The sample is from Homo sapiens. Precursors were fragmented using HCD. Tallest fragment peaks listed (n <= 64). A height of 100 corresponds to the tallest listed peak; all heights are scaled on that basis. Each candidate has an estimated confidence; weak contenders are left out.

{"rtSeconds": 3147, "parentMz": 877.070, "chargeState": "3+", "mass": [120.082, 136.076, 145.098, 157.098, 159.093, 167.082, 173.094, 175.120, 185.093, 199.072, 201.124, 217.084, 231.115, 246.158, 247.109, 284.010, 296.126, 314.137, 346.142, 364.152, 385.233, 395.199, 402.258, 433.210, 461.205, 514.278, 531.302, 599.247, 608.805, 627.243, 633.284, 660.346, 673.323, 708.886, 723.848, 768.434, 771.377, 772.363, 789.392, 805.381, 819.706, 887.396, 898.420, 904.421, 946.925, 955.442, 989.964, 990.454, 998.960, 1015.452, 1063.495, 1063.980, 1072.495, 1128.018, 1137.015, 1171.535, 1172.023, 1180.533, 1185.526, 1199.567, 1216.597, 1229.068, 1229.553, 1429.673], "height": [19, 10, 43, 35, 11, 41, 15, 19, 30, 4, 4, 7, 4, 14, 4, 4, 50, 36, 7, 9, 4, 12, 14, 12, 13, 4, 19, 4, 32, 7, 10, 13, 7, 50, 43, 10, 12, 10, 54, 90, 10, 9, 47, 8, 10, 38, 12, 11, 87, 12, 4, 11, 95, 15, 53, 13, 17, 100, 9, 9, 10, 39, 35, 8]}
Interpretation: TAPSEFSNWYTEALQDEEERAR
Estimated probability: 0.99
Formula: C113H165N31O42
Calculated mass: 2628.1728 Da
Protein match: Melanoma-associated antigen B10 (MAGEB10, Q96LZ2)
Residues: 298-319
Species: Homo sapiens
Order not shown by the fragments: T1-A2, A13-Q15
Interpreted peaks: 120.082 = immonium F, 136.076 = immonium Y, 145.098 = a2, 157.098 = internal PS-CO, 159.093 = immonium W, 167.082 = internal PS-H2O, 173.094 = b2, 175.120 = y1, 185.093 = internal PS, 199.072 = internal SE-H2O, 217.084 = internal SE, 246.158 = y2, 296.126 = internal PSE-H2O, 314.137 = internal PSE, 346.142 = internal SEF-H2O, 364.152 = internal SEF, 385.233 = y3-NH3, 395.199 = y6++, 402.258 = y3, 461.205 = internal PSEF, 514.278 = y4-NH3, 531.302 = y4, 608.805 = y10++, 660.346 = y5, 673.323 = y11++, 723.848 = y12++, 771.377 = y6-H2O, 772.363 = y6-NH3, 789.392 = y6, 805.381 = y13++, 819.706 = y20+++, 887.396 = y7-NH3, 898.420 = y14++, 904.421 = y7, 946.925 = y15-NH3++, 955.442 = y15++, 990.454 = y16-NH3++, 998.960 = y16++, 1015.452 = y8-NH3, 1063.495 = y17-H2O++, 1063.980 = y17-NH3++, 1072.495 = y17++, 1128.018 = y18-H2O++, 1137.015 = y18++, 1171.535 = y19-H2O++, 1172.023 = y19-NH3++, 1180.533 = y19++, 1199.567 = y10-NH3, 1216.597 = y10, 1229.068 = y20++, 1429.673 = y12-NH3